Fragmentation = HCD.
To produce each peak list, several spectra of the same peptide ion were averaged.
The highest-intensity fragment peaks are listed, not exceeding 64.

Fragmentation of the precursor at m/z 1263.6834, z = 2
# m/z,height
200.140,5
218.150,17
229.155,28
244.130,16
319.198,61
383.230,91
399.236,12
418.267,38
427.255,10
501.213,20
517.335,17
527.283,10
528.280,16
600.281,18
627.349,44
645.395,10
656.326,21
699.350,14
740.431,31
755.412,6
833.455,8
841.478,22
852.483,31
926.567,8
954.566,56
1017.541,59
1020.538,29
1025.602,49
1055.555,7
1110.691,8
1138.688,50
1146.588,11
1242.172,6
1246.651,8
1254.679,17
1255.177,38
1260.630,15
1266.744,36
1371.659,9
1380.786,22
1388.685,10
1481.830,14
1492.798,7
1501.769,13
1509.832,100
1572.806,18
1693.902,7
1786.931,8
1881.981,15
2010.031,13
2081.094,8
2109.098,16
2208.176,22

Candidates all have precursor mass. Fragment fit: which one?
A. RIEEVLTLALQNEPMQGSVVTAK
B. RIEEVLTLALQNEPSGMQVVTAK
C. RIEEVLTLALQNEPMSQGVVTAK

Option B. Ion matches (b and y): 26 for A, 30 for B and 26 for C.

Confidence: almost certain
Ions assigned: 200.140 y2-H2O+ | 218.150 y2+ | 319.198 y3+ | 399.236 b3+ | 418.267 y4+ | 501.213 internal PSGMQ | 517.335 y5+ | 528.280 b4+ | 600.281 internal PSGMQV | 627.349 b5+ | 645.395 y6+ | 740.431 b6+ | 755.412 b13++ | 833.455 y8+ | 841.478 b7+ | 926.567 a8+ | 954.566 b8+ | 1017.541 y10+ | 1025.602 b9+ | 1110.691 a10+ | 1138.688 b10+ | 1146.588 y11+ | 1254.679 parent-H2O++ | 1255.177 parent-NH3++ | 1260.630 y12+ | 1266.744 b11+ | 1371.659 y13-NH3+ | 1380.786 b12+ | 1388.685 y13+ | 1481.830 a13+ | 1492.798 b13-NH3+ | 1501.769 y14+ | 1509.832 b13+ | 1572.806 y15+ | 1693.902 b15+ | 1786.931 y17+ | 1881.981 b17+ | 2010.031 b18+ | 2081.094 a19+ | 2109.098 b19+ | 2208.176 b20+